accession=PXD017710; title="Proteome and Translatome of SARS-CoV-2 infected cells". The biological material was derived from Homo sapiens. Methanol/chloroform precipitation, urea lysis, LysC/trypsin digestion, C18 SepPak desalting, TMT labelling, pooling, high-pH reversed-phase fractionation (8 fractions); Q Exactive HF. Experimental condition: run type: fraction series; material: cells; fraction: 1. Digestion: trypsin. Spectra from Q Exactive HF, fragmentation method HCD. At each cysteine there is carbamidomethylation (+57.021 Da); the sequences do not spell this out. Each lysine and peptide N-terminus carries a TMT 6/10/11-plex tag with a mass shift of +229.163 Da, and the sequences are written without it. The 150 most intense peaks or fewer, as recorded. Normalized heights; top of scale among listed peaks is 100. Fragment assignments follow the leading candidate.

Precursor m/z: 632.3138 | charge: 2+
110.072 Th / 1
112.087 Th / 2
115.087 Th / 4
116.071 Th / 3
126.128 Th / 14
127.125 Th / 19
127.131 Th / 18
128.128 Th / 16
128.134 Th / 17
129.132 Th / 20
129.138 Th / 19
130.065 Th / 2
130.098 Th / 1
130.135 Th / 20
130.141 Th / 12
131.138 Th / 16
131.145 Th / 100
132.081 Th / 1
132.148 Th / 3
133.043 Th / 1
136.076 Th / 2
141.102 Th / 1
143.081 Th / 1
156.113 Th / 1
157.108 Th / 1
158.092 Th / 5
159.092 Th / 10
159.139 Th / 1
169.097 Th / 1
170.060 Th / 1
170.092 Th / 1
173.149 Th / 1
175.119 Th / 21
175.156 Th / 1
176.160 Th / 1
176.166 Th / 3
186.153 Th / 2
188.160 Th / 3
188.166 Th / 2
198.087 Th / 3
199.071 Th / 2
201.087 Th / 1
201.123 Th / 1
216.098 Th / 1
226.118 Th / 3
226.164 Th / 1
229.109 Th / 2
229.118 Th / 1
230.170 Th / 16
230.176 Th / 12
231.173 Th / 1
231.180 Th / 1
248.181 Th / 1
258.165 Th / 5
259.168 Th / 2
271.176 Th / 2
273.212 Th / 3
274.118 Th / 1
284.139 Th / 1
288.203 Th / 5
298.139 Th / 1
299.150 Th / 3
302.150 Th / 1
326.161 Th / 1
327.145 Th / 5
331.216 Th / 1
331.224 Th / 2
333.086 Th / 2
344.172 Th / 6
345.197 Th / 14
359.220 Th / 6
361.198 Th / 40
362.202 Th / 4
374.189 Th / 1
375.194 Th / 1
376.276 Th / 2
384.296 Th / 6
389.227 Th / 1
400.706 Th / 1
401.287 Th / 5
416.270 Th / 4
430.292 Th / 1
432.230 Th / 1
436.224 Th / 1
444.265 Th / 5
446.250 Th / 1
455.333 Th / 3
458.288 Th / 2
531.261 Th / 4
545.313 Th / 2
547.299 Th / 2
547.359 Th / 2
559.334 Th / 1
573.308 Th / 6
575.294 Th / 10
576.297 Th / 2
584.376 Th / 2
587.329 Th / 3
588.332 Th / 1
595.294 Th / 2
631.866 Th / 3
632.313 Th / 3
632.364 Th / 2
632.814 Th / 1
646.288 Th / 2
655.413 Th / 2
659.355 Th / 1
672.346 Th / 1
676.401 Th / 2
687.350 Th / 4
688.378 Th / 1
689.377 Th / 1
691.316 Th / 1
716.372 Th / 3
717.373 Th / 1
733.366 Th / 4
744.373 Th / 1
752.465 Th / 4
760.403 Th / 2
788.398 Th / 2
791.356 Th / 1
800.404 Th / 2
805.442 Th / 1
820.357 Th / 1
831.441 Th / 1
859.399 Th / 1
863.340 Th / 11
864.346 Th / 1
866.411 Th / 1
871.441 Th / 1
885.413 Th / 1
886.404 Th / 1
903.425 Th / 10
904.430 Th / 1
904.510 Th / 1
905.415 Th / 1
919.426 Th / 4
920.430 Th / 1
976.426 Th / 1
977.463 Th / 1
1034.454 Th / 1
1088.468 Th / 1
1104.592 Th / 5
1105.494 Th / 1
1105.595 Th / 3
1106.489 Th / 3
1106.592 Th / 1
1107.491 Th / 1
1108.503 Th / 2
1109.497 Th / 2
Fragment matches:
y1 +R 175.119
y2 +W 361.198
y5 +NTD 691.316
y6 +E 820.357
y7 +V 919.426
b1 +D 345.197
b2 +V 444.265
b3 +E 573.308
b4 +N 687.350
b5 +T 788.398
b6 +D 903.425
y1-H2O 157.108
y1-NH3 158.092
y2-NH3 344.172
b6-H2O 885.413
b6-NH3 886.404
a2 416.270
a3 545.313
a4 659.355
a5 760.403
precursor++ 632.313
immonium R-NH3 112.087
immonium W 159.092
whole tag 230.170
reporter ion 126.128
reporter ion 127.125
reporter ion 127.131
reporter ion 128.128
reporter ion 128.134
reporter ion 129.132
reporter ion 129.138
reporter ion 130.135
reporter ion 130.141
reporter ion 131.138
reporter ion 131.145
reporter ion iso1 132.148
whole tag iso1 231.173
y2 iso1 362.202
precursor++ iso1 632.814
b6 iso1 904.430
y7 iso1 920.430
Top hit: DVENTDWR
Estimated confidence: very strong
PTMs: only the fixed ones; Molecular formula: C51[13C]4H83N14[15N]O19; Calculated mass: 1262.6094 Da; Bonds covered: 7 of 7; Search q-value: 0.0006; Taxon: Homo sapiens; Residues the ladder does not order: none